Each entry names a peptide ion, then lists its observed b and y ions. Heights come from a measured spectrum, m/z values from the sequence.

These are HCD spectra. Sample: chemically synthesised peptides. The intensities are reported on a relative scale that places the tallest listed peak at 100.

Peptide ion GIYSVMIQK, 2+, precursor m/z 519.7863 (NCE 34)
147.11   34 y1 / 171.11   32 b2 / 275.17   42 y2 / 334.18   6 b3 / 388.26   37 y3 / 421.21   2 b4 /
434.73   4 y7^2 / 491.28   4 y8^2 / 519.30   76 y4 / 618.36   45 y5 / 705.40   100 y6 / 868.46   94 y7

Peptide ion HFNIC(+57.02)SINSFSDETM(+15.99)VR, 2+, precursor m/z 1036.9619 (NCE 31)
175.12   11 y1 / 274.19   2 y2 / 285.13   100 b2 / 399.18   30 b3 / 512.26   34 b4 / 522.27   7 y4 /
651.31   16 y5 / 672.29   18 b5 / 759.32   9 b6 / 766.34   5 y6 / 853.37   10 y7 / 872.41   10 b7 /
986.45   9 b8 / 1000.44   8 y8 / 1073.48   2 b9 / 1087.47   11 y9 / 1201.52   24 y10 / 1220.55   2 b10 /
1314.60   5 y11 / 1401.63   12 y12 / 1422.61   2 b12 / 1561.66   13 y13 / 1674.75   2 y14 / 1788.79   5 y15

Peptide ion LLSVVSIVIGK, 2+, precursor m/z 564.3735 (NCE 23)
204.13   7 y2 / 227.18   57 b2 / 314.21   10 b3 / 317.22   5 y3 / 413.28   5 b4 / 416.29   3 y4 /
451.29   4 y9^2 / 507.83   3 y10^2 / 512.34   5 b5 / 529.37   4 y5 / 599.38   1 b6 / 616.40   19 y6 /
715.47   31 y7 / 811.53   1 b8 / 814.54   11 y8 / 901.57   100 y9 / 924.61   1 b9 / 1014.66   5 y10

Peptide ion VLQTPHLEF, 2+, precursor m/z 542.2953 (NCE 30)
166.09   100 y1 / 213.16   7 b2 / 295.13   11 y2 / 338.69   11 b6^2 / 395.23   10 b7^2 / 459.76   14 b8^2 /
545.27   4 y4 / 642.32   6 y5 / 676.38   58 b6 / 743.37   2 y6 / 789.46   47 b7 / 871.43   5 y7 /
918.50   29 b8

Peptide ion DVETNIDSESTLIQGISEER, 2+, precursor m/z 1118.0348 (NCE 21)
175.12   12 y1 / 304.16   13 y2 / 344.15   11 b3 / 433.20   18 y3 / 445.19   7 b4 / 520.24   100 y4 /
559.24   14 b5 / 633.32   6 y5 / 672.32   35 b6 / 690.34   73 y6 / 787.35   14 b7 / 818.40   92 y7 /
874.38   11 b8 / 931.48   63 y8 / 946.47   13 y17^2 / 1003.42   18 b9 / 1010.99   10 y18^2 / 1044.57   23 y9 /
1090.45   8 b10 / 1145.62   21 y10 / 1191.50   5 b11 / 1232.65   33 y11 / 1304.59   21 b12 / 1361.69   8 y12 /
1417.67   30 b13 / 1448.72   21 y13 / 1545.73   9 b14 / 1563.75   51 y14 / 1676.83   6 y15

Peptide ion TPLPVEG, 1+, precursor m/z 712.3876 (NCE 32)
199.11   22 b2 / 205.08   10 y2 / 304.15   9 y3 / 312.19   22 b3 / 401.20   100 y4 / 409.24   13 b4 /
508.31   8 b5 / 514.29   10 y5 / 611.34   3 y6 / 637.36   6 b6

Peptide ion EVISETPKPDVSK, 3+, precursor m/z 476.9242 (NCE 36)
147.11   26 y1 / 229.12   10 b2 / 234.14   38 y2 / 333.21   29 y3 / 337.20   2 y6^2 / 385.72   23 y7^2 /
436.25   27 y8^2 / 448.24   5 y4 / 500.77   4 y9^2 / 544.29   46 y10^2 / 545.29   100 y5 / 600.83   9 y11^2 /
673.39   15 y6 / 770.44   81 y7 / 871.49   21 y8 / 1000.53   5 y9 / 1087.56   10 y10

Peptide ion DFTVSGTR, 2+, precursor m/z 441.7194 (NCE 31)
175.12   10 y1 / 263.10   28 b2 / 276.17   3 y2 / 333.19   23 y3 / 364.15   12 b3 / 420.22   98 y4 /
519.29   55 y5 / 620.34   100 y6 / 767.40   2 y7

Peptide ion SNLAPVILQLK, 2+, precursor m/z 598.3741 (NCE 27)
202.08   42 b2 / 315.17   60 b3 / 386.20   20 b4 / 388.26   2 y3 / 405.78   15 y7^2 / 441.29   1 y8^2 /
501.34   4 y4 / 614.42   4 y5 / 713.49   2 y6 / 810.54   100 y7 / 881.58   23 y8 / 994.67   8 y9

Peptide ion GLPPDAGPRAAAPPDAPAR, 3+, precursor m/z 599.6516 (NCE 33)
171.11   5 b2 / 175.12   5 y1 / 313.67   2 y6^2 / 343.21   2 y3 / 362.19   21 y7^2 / 414.25   39 y4 /
529.27   3 y5 / 595.33   3 y12^2 / 623.84   5 y13^2 / 626.33   11 y6 / 659.35   38 y14^2 / 716.87   20 y15^2 /
723.38   8 y7 / 765.39   100 y16^2 / 794.42   2 y8 / 813.92   56 y17^2

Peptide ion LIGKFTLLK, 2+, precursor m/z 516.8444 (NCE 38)
147.11   47 y1 / 227.18   20 b2 / 260.20   28 y2 / 284.20   3 b3 / 373.28   16 y3 / 375.25   4 y6^2 /
403.76   14 y7^2 / 412.29   5 b4 / 460.30   12 y8^2 / 474.33   27 y4 / 559.36   8 b5 / 621.40   42 y5 /
660.41   43 b6 / 749.49   8 y6 / 773.49   15 b7 / 806.51   100 y7 / 919.60   15 y8

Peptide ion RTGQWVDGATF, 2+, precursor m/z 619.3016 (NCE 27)
166.09   38 y1 / 258.16   2 b2 / 267.13   63 y2 / 315.16   1 b5^2 / 338.17   1 y3 / 364.70   3 b6^2 /
443.24   8 b4 / 450.72   9 b8^2 / 486.24   10 b9^2 / 510.22   3 y5 / 536.76   24 b10^2 / 609.29   2 y6 /
629.32   17 b5 / 728.38   35 b6 / 795.37   1 y7 / 843.41   27 b7 / 900.43   26 b8 / 971.47   100 b9 /
1072.52   32 b10

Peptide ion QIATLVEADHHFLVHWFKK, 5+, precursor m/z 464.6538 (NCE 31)
147.11   86 y1 / 242.15   73 b2 / 275.21   45 y2 / 304.68   3 y4^2 / 313.19   32 b3 / 373.21   66 y5^2 /
414.23   100 b4 / 422.28   44 y3 / 422.75   14 y6^2 / 460.26   36 y10^3 / 498.60   12 y11^3 / 522.28   38 y12^3 /
527.32   47 b5 / 552.82   16 y8^2 / 565.29   36 y13^3 / 598.31   18 y14^3 / 608.36   89 y4 / 621.35   47 y9^2 /
689.88   37 y10^2 / 745.41   64 y5 / 747.39   19 y11^2 / 782.91   33 y12^2 / 826.47   3 b8 / 844.48   25 y6 /
847.43   27 y13^2 / 896.97   4 y14^2 / 957.57   19 y7 / 1104.64   22 y8 / 1241.69   8 y9